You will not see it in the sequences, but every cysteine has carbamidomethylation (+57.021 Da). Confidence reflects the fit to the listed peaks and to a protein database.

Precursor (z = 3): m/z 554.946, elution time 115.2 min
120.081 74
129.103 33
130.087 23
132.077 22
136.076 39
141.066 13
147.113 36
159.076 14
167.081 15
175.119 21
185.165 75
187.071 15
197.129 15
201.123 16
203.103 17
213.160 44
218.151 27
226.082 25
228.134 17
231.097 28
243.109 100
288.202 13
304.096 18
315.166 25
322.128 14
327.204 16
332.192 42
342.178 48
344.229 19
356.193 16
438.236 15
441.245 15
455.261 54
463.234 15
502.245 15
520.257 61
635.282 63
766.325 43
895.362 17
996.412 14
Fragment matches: 147.113: y1, 218.151: y2, 332.192: y3, 463.234: y4, 520.257: y5, 635.282: y6, 766.325: y7, 895.362: y8, 996.412: y9, 213.160: b2, 327.204: b3, 455.261: b4, 129.103: y1-18, 130.087: y1-17, 201.123: y2-17, 315.166: y3-17, 438.236: b4-17, 185.165: a2, 203.103: int TE-28, 228.134: int IN, 231.097: int TE, 243.109: int NQ, 304.096: int MDG, 342.178: int NQV, 356.193: int INQ
Candidate peptides:
#1 VINQVLTEMDGMNAK: 0.99
Molecular formula: C69H119N19O24S2; Calculated monoisotopic mass: 1661.8117 Da; Cleavages seen: 12 of 14; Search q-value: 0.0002; Precursor neutral mass: 1661.816 Da; Order not fixed by the main ion series: V1-I2, V5-L6

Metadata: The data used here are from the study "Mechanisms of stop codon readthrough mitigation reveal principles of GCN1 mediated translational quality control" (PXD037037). The study's record names Caenorhabditis elegans and Homo sapiens. Digestion of the proteins employed trypsin. Instrument: Q Exactive HF, HCD.